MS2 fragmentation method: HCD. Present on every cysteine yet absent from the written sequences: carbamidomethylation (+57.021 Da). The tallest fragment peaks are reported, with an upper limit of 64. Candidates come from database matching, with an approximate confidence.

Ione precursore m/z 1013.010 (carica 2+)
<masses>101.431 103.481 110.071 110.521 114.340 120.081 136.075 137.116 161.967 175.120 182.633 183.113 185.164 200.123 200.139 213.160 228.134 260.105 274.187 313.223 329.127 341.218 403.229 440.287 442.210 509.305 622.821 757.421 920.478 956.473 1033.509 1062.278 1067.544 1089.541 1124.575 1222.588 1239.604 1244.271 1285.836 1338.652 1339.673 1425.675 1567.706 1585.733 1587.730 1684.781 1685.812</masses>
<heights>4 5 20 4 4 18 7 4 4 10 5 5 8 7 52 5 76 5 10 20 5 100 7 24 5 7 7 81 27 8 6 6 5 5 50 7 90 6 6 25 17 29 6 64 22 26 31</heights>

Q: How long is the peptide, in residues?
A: A total of 18 residues.

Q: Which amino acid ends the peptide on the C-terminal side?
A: Arginine (R).

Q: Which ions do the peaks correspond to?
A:
175.120,y1
274.187,y2
403.229,y3
757.421,y7
920.478,y8
1067.544,y9
1124.575,y10
1239.604,y11
1338.652,y12
1585.733,y14
1684.781,y15
228.134,b2
341.218,b3
440.287,b4
1222.588,y11-NH3
1567.706,y14-H2O
200.139,a2
313.223,a3
185.164,internal-LV-CO
213.160,internal-LV
260.105,internal-VC
120.081,Imm-F
136.075,Imm-Y

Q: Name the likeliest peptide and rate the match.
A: NLLVCSVN[Deamidated]GFYPGSIEVR, probability 99%

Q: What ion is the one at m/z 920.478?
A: m/z 920.478, ion y8, the last 8 residues (YPGSIEVR), charge 1+.

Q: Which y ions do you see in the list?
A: y1, y2, y3, y7, y8, y9, y10, y11, y12, y14 and y15.

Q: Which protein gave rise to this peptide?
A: HLA class II histocompatibility antigen, DR beta 4 chain (HLA-DRB4, P13762), residues 142 to 159; it is shared, with other genes numbering 1.

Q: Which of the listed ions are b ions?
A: b2, b3 and b4.